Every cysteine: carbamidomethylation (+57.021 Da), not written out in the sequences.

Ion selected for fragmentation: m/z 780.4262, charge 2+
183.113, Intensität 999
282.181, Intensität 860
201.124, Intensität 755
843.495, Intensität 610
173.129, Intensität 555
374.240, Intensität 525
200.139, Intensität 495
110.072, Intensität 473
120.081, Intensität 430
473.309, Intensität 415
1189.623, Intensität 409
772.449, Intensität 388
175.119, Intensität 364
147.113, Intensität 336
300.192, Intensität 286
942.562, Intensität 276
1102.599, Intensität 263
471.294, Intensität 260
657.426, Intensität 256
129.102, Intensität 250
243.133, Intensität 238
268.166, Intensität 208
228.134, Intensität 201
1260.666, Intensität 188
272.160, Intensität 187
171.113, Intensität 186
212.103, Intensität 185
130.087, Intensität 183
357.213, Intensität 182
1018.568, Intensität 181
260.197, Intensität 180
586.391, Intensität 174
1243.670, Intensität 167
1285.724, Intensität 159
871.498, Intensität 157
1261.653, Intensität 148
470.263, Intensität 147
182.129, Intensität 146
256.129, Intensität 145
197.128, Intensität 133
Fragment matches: 129.102 [y1-H2O]; 130.087 [y1-NH3]; 147.113 [y1]; 171.113 [internal VA]; 173.129 [a2]; 183.113 [b2-H2O]; 200.139 [internal NL-CO]; 201.124 [b2]; 228.134 [internal NL]; 260.197 [y2]; 272.160 [internal TVA]; 282.181 [b3-H2O]; 300.192 [b3]; 357.213 [y3-NH3]; 374.240 [y3]; 473.309 [y4]; 586.391 [y5]; 657.426 [y6]; 843.495 [y8]; 942.562 [y9]; 1102.599 [y10]; 1189.623 [y11]; 1260.666 [y12]
Proposed peptide: VTVASCVADALVNLK
Match confidence: near certain, 99%
Mods: only the fixed ones
Formula: C67H118N18O22S
Calculated monoisotopic mass: 1558.8389 Da
Precursor error: -0.7 ppm
Backbone bonds with an ion: 12 of 14
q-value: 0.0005
Precursor neutral mass: 1558.838 Da

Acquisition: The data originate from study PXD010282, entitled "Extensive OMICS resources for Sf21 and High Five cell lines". Species listed for the study: Spodoptera frugiperda and Trichoplusia ni. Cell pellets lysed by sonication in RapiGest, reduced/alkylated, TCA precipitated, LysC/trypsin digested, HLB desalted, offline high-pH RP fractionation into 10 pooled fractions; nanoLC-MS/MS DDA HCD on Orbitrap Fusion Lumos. Sample details: strain: Sf21; material: cells; extract: tryptic peptides, high pH reversed-phase prefractionated; method: MaxQuant Andromeda peak list, HCD FTMS. Proteins were proteolysed with trypsin. Fragment peaks have been charge-reduced to 1+ wherever their charge could be determined.